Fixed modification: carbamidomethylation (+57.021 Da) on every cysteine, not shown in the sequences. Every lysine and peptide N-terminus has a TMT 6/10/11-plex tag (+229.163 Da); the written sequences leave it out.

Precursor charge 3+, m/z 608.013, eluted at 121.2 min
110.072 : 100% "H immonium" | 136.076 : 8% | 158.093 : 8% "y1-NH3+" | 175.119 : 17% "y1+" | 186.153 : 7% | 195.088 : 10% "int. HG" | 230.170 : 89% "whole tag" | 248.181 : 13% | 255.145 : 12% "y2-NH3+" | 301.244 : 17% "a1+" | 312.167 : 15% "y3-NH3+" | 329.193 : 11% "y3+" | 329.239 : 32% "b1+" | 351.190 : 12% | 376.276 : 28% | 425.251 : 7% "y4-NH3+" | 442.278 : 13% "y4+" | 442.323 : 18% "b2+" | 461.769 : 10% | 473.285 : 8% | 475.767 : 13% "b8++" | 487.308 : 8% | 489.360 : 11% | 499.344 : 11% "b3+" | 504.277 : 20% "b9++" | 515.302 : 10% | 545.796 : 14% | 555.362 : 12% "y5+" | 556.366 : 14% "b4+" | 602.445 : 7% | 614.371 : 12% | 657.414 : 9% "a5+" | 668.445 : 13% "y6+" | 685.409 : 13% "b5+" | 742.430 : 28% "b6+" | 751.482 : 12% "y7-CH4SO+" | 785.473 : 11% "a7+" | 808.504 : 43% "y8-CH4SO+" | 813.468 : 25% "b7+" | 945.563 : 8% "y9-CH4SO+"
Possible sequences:
#1 VLGGEGAHGM[+15.9949]LILGPR (prob. 99%)
Calculated monoisotopic mass: 1821.0134 Da | Explained intensity: 80% | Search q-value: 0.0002 | Measured neutral mass: 1821.017 Da | Stretches of unproven order: G14-P15

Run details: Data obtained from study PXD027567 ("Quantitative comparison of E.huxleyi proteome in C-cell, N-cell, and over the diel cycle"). Organism: Emiliania huxleyi. Cells sonicated in SDS buffer, FASP/on-filter tryptic digest, TMT labelling, C18 desalting; nanoLC (EASY-nLC 1000, C18, 4 h gradient) on Q Exactive HF. Protein cleavage by trypsin. Spectra were recorded on Q Exactive HF using HCD fragmentation.